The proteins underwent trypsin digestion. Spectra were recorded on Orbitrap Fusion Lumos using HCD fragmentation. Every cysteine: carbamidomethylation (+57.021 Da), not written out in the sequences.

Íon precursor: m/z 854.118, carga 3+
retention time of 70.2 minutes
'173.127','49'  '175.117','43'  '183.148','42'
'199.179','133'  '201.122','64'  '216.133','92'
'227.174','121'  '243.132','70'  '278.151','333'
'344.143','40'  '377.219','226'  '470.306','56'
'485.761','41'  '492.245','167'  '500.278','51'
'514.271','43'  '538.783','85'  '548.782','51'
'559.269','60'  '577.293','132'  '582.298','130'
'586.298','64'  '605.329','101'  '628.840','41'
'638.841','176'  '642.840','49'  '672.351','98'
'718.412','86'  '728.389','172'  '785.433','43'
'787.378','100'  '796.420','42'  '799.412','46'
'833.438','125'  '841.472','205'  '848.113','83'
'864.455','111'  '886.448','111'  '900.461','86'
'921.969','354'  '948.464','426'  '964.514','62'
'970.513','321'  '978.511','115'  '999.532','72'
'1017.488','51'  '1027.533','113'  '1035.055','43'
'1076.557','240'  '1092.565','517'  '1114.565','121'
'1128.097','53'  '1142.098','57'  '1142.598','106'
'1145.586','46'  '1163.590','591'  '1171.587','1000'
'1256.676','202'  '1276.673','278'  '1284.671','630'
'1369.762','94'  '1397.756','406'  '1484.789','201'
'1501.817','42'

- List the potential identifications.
    SLLREEIEGSGILSKDDIIDVMK (99%)

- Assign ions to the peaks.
  1171.587 → b11
1284.671 → b12
1163.590 → y10
1092.565 → b20++
948.464 → y8
1397.756 → b13
921.969 → b17++
278.151 → y2
970.513 → b8
1276.673 → y11
1076.557 → y9
377.219 → y3
841.472 → b7
1256.676 → a12
1484.789 → b14
638.841 → y11++
728.389 → b6
492.245 → y4
199.179 → int. LL-CO
577.293 → b11-H2O++
582.298 → y10++
833.438 → y7
227.174 → int. LL
1114.565 → b10
978.511 → b18++
1027.533 → b9
864.455 → b16++
1142.598 → b21++ M+1
605.329 → y5
1369.762 → a13
216.133 → int. SK
718.412 → y6
538.783 → y9++
848.113 → prec-H2O+++
243.132 → int. EI
201.122 → b2
586.298 → b11++
1142.098 → b21++
470.306 → b4
548.782 → b10-H2O++
642.840 → b12++
173.127 → a2
1145.586 → y10-H2O
1035.055 → b19++
514.271 → b9++
485.761 → b8++
344.143 → int. DDI

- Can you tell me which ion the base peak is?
  The ion b11 accounts for m/z 1171.587: the first 11 residues (SLLREEIEGSG), charge 1+.

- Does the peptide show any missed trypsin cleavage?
  Yes: after R4 and K15 (2 in all).

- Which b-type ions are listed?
  b2, b4, b6, b7, b8, b9, b10, b11, b12, b13, b14, b16, b17, b18, b19, b20 and b21.